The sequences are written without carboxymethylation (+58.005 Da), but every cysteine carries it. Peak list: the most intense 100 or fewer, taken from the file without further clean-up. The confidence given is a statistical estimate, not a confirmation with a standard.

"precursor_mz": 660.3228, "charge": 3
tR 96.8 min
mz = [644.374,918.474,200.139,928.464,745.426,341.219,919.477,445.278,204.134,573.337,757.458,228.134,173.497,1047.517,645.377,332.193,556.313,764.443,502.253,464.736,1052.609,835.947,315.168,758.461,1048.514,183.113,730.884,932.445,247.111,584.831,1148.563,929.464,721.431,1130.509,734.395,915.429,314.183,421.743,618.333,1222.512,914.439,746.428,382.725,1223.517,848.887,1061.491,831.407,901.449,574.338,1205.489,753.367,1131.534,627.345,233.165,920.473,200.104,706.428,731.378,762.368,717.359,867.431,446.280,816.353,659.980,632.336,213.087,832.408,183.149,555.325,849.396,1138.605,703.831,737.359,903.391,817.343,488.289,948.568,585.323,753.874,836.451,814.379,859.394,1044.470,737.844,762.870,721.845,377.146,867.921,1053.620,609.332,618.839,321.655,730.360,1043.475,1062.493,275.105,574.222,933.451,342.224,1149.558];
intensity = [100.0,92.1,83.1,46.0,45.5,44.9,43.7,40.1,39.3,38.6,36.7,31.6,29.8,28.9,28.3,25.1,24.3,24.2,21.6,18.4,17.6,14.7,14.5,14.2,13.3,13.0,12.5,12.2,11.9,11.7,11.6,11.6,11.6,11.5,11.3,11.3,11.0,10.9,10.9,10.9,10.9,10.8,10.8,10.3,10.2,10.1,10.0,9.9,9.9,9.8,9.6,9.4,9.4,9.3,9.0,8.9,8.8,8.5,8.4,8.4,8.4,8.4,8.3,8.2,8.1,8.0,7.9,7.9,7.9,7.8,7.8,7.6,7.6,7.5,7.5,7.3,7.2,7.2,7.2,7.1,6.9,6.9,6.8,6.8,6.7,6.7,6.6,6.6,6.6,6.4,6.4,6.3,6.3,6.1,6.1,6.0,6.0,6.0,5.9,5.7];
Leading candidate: NLLFNDNTECLAQLQGK - 0.99
Modified residues: only the fixed ones | Elemental formula: C84H135N23O30S | Error: -0.0 ppm | Explained intensity: 62% | Bonds covered: 13 of 16 | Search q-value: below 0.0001 | Measured neutral mass: 1977.947 Da | Residues whose order the peaks leave open: N1-L2, N5-D6, G16-K17
Annotated peaks: 204.134 y2 +GK | 332.193 y3 +Q | 445.278 y4 +L | 573.337 y5 +Q | 644.374 y6 +A | 757.458 y7 +L | 918.474 y8 +C | 1047.517 y9 +E | 1148.563 y10 +T | 228.134 b2 +NL | 341.219 b3 +L | 488.289 b4 +F | 717.359 b6 +ND | 831.407 b7 +N | 932.445 b8 +T | 1061.491 b9 +E | 1222.512 b10 +C | 314.183 y3-18 | 315.168 y3-17 | 556.313 y5-17 | 627.345 y6-17 | 901.449 y8-17 | 1131.534 y10-17 | 814.379 b7-17 | 914.439 b8-18 | 915.429 b8-17 | 1043.475 b9-18 | 1044.470 b9-17 | 1205.489 b10-17 | 200.139 a2 | 200.104 int AQ | 247.111 int CL-28 | 275.105 int CL | 377.146 int FND | 342.224 b3 M+1 | 446.280 y4 M+1 | 574.338 y5 M+1 | 645.377 y6 M+1 | 758.461 y7 M+1 | 832.408 b7 M+1 | 919.477 y8 M+1 | 920.473 y8 M+2 | 933.451 b8 M+1 | 1048.514 y9 M+1 | 1062.493 b9 M+1 | 1149.558 y10 M+1 | 1223.517 b10 M+1

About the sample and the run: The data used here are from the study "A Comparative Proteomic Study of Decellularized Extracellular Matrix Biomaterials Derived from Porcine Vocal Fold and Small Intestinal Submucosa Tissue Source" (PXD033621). Sample: Sus scrofa. The sample: material: vocal fold; treatment: native (not decellularized). The digest was prepared with trypsin. Spectra were acquired on Orbitrap Fusion.